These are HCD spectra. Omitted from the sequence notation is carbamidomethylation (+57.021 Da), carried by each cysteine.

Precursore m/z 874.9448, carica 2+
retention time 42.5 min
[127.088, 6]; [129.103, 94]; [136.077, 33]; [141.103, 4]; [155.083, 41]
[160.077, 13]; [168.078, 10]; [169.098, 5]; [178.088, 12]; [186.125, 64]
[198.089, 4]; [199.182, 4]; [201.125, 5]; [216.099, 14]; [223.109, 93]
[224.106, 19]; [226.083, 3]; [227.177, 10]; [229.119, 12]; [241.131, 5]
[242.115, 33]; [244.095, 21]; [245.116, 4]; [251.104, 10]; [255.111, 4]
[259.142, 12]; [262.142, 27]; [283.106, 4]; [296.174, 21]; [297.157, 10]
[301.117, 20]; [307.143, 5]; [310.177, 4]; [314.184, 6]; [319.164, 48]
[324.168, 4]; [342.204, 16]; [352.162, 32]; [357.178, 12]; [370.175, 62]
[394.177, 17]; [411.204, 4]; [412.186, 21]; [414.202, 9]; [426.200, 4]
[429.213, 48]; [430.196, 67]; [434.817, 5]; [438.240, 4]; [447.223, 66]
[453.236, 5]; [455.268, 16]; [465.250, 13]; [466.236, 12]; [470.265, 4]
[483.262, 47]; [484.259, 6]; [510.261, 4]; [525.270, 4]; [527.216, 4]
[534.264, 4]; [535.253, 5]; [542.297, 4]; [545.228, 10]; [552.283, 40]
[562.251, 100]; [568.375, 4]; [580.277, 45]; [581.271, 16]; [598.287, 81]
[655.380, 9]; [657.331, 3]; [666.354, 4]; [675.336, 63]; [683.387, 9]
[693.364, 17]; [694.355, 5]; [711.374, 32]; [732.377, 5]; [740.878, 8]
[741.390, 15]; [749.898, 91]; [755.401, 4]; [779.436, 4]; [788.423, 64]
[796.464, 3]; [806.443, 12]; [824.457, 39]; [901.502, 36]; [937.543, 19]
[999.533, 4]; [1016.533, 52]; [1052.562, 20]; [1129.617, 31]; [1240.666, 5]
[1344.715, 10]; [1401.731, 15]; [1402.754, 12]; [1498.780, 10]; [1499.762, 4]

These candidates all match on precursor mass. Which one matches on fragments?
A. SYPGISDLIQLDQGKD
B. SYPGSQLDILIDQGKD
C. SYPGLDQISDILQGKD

SYPGSQLDILIDQGKD, labeled B. Looking at matched b and y ions, we get 10 for A, 14 for B and 9 for C.

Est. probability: 0.99
Fragment ions: PG-CO internal 127.09, imm. Y 136.08, PG internal 155.08, GK internal 186.13, SQ-H2O internal 198.09, IL-CO internal 199.18, LD-CO internal 201.13, SQ internal 216.10, a2 223.11, PGS-H2O internal 224.11, IL internal 227.18, LD internal 229.12, PGS internal 242.12, DQ internal 244.10, y2-NH3 245.12, b2 251.10, y2 262.14, DQG internal 301.12, QGK internal 314.18, y3 319.16, LDI internal 342.20, QLD internal 357.18, PGSQ internal 370.18, IDQG internal 414.20, y4-H2O 429.21, y4-NH3 430.20, y4 447.22, QLDI internal 470.27, PGSQL internal 483.26, y5-NH3 545.23, y5 562.25, PGSQLD internal 598.29, y6-H2O 657.33, y6 675.34, y14-NH3 2+ 741.39, y14 2+ 749.90, y7 788.42, y8 901.50, y9 1016.53, y10 1129.62, y12 1344.72, y13 1401.73, y14 1498.78